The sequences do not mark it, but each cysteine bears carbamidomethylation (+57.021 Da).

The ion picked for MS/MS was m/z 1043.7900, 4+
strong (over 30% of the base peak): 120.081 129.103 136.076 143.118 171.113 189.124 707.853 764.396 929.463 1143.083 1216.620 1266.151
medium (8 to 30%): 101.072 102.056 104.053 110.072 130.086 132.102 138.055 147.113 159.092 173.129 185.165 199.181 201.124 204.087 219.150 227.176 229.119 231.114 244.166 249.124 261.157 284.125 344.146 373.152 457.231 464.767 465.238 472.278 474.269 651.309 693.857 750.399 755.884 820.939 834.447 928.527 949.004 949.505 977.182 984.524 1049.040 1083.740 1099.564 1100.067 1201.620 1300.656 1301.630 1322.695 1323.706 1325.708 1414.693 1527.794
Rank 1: ILDDLSPRDQFNLIVFSTEATQWRPSLVPASAENVNK selected as M+1, 90%
Molecular formula: C186H292N50O59; Monoisotopic mass: 4170.1386 Da; Intensity explained: 63%; Bond coverage: 18 of 36; Protein match: Inter-alpha-trypsin inhibitor heavy chain H4 (ITIH4, Q14624); Position in protein: 300-336
Peak labels: 120.081 -> Imm-F; 707.853 -> b12²⁺; 764.396 -> b13²⁺; 129.103 -> y1-H2O; 1216.620 -> y22²⁺; 1266.151 -> y23²⁺; 1143.083 -> y21²⁺; 929.463 -> y9; 201.124 -> int(LS); 984.524 -> y18²⁺; 199.181 -> a2; 1100.067 -> y20²⁺ M+1; 1049.040 -> y19²⁺; 147.113 -> y1; 227.176 -> b2; 159.092 -> Imm-W; 949.505 -> y17²⁺ M+1; 834.447 -> y15²⁺; 261.157 -> y2; 1099.564 -> y20²⁺; 101.072 -> Imm-Q; 130.086 -> y1-NH3; 229.119 -> int(LD); 457.231 -> b4; 465.238 -> y9²⁺; 1527.794 -> b13; 949.004 -> y17²⁺; 102.056 -> Imm-E; 1414.693 -> b12; 755.884 -> b13-NH3²⁺; 1322.695 -> y24²⁺; 344.146 -> int(LDD); 820.939 -> b14²⁺; 1300.656 -> b11; 1325.708 -> y13; 173.129 -> int(LS-CO); 474.269 -> y4

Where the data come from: The sample was prepared from Homo sapiens. The sample: material: blood plasma; clinical group: obesity; extract: undepleted plasma digest. Proteins were proteolysed with trypsin. Acquired with HCD fragmentation.